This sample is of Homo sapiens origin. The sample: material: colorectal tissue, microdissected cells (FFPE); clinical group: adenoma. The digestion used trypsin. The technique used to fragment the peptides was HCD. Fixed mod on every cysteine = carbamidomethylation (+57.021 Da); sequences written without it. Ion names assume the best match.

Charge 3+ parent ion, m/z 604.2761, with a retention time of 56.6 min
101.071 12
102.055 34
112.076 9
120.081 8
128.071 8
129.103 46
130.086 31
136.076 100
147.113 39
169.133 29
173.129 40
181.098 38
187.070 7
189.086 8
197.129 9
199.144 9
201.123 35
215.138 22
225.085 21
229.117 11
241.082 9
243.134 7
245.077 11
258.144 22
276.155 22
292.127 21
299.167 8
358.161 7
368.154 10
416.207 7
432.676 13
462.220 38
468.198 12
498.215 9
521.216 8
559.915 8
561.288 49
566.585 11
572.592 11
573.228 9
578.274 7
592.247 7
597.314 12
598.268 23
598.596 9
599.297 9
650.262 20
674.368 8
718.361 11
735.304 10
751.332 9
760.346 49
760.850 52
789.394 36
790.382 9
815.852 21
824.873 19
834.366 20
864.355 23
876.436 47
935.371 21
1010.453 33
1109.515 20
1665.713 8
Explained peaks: 147.113 (y1 +K); 276.155 (y2 +E); 462.220 (y4 +GE); 561.288 (y5 +V); 674.368 (y6 +L); 789.394 (y7 +N[Deamidated]); 876.436 (y8 +S); 760.346 (y14++); 292.127 (b2 +YQ); 735.304 (b6); 368.154 (b6++); 864.355 (b7 +E); 432.676 (b7++); 935.371 (b8 +A); 468.198 (b8++); 129.103 (y1-H2O); 130.086 (y1-NH3); 258.144 (y2-H2O); 751.332 (y14-H2O++); 815.852 (y15-NH3++); 598.268 (prec-H2O+++); 598.596 (prec-NH3+++); 187.070 (GE internal); 201.123 (N[Deamidated]L-CO internal); 229.117 (N[Deamidated]L internal); 245.077 (DE internal); 101.071 (immonium Q); 102.055 (immonium E); 136.076 (immonium Y); 760.850 (y14++ 13C)
Possible identities:
  YQGRDDEASN[Deamidated]LVGEEK: high, 99%
PTMs: deamidation on N10
Theoretical neutral mass: 1809.8017 Da
Error: +2.6 ppm
Explained intensity: 64%
Bonds covered: 10 of 15
From protein: Rho GTPase-activating protein 18 (ARHGAP18, Q8N392)
Position in protein: 201-216
Precursor neutral mass: 1809.806 Da
Order taken from the database: Y1-Q2, G3-D6, G13-E14